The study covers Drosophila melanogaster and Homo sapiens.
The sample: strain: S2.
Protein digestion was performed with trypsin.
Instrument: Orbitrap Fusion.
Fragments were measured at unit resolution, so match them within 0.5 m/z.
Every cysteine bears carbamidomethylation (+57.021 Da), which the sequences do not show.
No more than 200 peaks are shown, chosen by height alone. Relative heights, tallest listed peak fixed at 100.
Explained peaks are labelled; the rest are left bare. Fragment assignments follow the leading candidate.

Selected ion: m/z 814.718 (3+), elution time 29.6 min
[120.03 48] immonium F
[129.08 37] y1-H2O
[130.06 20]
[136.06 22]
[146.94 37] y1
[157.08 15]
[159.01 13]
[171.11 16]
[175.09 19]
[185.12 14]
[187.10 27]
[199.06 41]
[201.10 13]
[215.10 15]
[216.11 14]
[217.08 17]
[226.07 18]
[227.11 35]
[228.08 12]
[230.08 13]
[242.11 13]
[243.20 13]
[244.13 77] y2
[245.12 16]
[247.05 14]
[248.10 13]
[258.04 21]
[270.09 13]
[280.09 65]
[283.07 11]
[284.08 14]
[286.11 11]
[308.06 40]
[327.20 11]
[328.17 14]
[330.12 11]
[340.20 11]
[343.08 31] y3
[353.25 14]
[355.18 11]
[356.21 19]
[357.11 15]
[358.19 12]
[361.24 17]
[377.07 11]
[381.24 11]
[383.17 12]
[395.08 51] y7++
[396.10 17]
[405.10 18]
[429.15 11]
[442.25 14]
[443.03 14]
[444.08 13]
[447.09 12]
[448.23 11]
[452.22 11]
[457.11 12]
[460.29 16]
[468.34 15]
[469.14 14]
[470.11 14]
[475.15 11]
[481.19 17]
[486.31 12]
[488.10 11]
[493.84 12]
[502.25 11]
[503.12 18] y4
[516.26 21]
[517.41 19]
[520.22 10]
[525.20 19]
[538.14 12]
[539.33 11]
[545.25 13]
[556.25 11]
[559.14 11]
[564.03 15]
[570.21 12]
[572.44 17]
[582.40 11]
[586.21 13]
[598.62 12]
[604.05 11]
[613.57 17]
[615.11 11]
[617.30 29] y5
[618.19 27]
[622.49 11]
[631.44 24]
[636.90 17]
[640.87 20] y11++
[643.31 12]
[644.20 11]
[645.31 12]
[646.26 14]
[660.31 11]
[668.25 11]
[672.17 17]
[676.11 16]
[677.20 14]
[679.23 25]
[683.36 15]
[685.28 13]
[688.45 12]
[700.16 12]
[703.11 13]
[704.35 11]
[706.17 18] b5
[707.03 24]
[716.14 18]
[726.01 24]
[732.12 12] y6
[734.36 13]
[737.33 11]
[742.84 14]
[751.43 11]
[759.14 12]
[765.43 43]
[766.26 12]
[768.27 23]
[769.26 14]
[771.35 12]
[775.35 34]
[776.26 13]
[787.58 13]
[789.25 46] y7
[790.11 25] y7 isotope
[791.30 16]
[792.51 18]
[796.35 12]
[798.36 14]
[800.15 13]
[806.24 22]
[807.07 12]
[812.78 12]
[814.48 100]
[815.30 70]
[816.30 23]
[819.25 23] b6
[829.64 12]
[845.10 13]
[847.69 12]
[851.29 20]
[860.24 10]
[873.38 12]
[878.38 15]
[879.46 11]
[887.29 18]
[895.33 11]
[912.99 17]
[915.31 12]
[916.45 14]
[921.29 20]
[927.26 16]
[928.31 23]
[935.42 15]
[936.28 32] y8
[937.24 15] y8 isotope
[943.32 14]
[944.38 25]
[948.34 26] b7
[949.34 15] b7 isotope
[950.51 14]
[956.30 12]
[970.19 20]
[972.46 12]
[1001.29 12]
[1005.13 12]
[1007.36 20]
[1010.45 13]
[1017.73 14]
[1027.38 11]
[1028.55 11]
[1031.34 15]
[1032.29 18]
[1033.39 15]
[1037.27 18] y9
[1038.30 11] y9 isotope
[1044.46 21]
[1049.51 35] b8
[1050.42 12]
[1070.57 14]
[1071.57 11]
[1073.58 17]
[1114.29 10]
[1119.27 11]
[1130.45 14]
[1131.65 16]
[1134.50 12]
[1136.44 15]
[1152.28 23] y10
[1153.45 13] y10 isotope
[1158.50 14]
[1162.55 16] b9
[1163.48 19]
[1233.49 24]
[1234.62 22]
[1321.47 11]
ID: FRECLIETLQDTFGDNCVPK
Confidence: 99%
Theoretical neutral mass: 2441.1355 Da
Explained intensity: 19%
Backbone bonds with an ion: 15 of 19
Neutral mass: 2441.132 Da